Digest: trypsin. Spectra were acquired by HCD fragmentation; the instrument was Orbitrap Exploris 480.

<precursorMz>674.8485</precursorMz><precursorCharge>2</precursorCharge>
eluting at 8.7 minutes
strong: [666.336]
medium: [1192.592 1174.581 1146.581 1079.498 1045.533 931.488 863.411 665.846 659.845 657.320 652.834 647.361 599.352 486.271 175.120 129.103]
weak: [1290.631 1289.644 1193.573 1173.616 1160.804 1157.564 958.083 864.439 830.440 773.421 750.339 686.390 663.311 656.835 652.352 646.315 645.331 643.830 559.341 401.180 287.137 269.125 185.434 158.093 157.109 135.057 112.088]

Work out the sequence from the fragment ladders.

The precursor at m/z 674.8485 with charge 2+ has a neutral mass of 1347.682 Da.

Series: y; read from: C-terminus; start: water plus a proton (19.018):
y1 175.120: +156.102 = R
y(n) 663.311: +488.191 = unidentified residues
y(n) 750.339: +87.028 = S
y(n) 863.411: +113.072 = L/I
y(n) 1079.498: +216.087 = perhaps C + L/I, or D + T, or E + S (order unknown)
y(n) 1192.592: +113.094 = L/I
Last y ion to whole peptide (MH+): 156.10 = R

Beginning at a proton (1.007), read the b ions from the N-terminus:
b(n) 486.271: +485.264 = unidentified residues
b(n) 599.352: +113.081 = L/I
b(n) 686.390: +87.038 = S
b(n) 773.421: +87.031 = S
b(n) 830.440: +57.019 = G
b(n) 931.488: +101.048 = T
b(n) 1045.533: +114.045 = N
b(n) 1174.581: +129.048 = E
What remains between the final b ion and the whole peptide (MH+, less water)? 156.10 = R

Together the steps give RL[gap 216.087]LSSGTNER, with each open stretch written as its mass. L = Leu or Ile.

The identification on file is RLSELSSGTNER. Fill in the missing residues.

216.087 = SE (calculated 216.075)
Peptide mass: 1347.674 Da (calculated).

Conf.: 99%
Fragment ions:
mz,ion
112.088,immonium R-NH3
157.109,y1-H2O
158.093,y1-NH3
175.120,y1
287.137,y2-NH3
401.180,y3-NH3
486.271,b4
599.352,b5
663.311,y6
665.846,parent-H2O²⁺
666.336,parent-NH3²⁺
686.390,b6
750.339,y7
773.421,b7
830.440,b8
863.411,y8
931.488,b9
1045.533,b10
1079.498,y10
1146.581,a11
1157.564,b11-NH3
1174.581,b11
1192.592,y11